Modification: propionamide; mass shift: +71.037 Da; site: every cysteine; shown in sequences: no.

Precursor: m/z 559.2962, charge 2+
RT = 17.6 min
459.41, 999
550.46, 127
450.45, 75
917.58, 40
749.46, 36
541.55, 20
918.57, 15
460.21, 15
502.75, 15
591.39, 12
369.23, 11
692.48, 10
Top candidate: LSPAGTSTVER
ID confidence: near certain
Modified residues: none | Elemental formula: C46H80N14O18 | Theoretical neutral mass: 1116.5775 Da | Precursor error: +0.3 ppm | Explained intensity: 95% | Bonds covered: 2 of 10 | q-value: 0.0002 | Neutral mass: 1116.578 Da | Residues whose order the peaks leave open: L1-S2, P3-A4, G5-R11
Fragment annotation:
369.23  b4
450.45  y9-18^2+
459.41  y9^2+
550.46  p-18^2+
749.46  y7
917.58  y9
918.57  y9 M+1

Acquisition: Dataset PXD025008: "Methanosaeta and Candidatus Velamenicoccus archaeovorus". The sample: run type: fraction series; organism: Methanosaeta and Candidatus Velamenicoccus archaeovorus (enrichment culture); material: cells; medium: methanogenic medium with limonene as carbon source; extract: 10 000 S pellet (10kS cells); fraction: gel slice 02. Digestion: trypsin. MS2 spectra: CID, acquired on LTQ Orbitrap Velos. MS2 resolution: low (0.5 m/z tolerance).